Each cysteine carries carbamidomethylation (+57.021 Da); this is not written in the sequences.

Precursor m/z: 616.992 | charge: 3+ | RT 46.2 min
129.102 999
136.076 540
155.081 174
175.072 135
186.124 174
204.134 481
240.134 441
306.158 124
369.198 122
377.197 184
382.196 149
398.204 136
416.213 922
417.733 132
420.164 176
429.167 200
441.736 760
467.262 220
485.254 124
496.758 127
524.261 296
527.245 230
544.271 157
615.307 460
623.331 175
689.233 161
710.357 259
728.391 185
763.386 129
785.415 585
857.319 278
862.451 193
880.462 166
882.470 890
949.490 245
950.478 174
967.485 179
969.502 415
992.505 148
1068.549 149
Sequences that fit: {"EKPAHAFVSPGLAQPDGK": 0.99}
Mods: none
Formula: C83H129N23O25
Calculated mass: 1847.9530 Da
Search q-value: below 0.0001
Taxon: Bacillus atrophaeus
Measured neutral mass: 1847.954 Da
Order taken from the database: E1-F7, P15-D16, G17-K18
Peak labels: y2 = 204.134, y4 = 416.213, y5 = 544.271, y6 = 615.307, y7 = 728.391, y8 = 785.415, y9 = 882.470, y9^2+ = 441.736, y10 = 969.502, y10^2+ = 485.254, y11 = 1068.549, b8 = 880.462, b9 = 967.485, y1-H2O = 129.102, y2-H2O = 186.124, y4-H2O = 398.204, y5-NH3 = 527.245, b2-H2O = 240.134, b7-H2O = 763.386, b7-H2O^2+ = 382.196, b8-H2O = 862.451, b9-H2O = 949.490, b9-NH3 = 950.478, b10-NH3^2+ = 524.261, internal PG = 155.081, internal PAH = 306.158, internal PGLAQ = 467.262, internal PAHAFV = 623.331

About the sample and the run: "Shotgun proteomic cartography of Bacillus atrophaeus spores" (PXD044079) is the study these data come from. Species of origin: Bacillus atrophaeus ATCC 9372. Peptides were produced with trypsin as the protease. The peptides were measured on Q Exactive HF.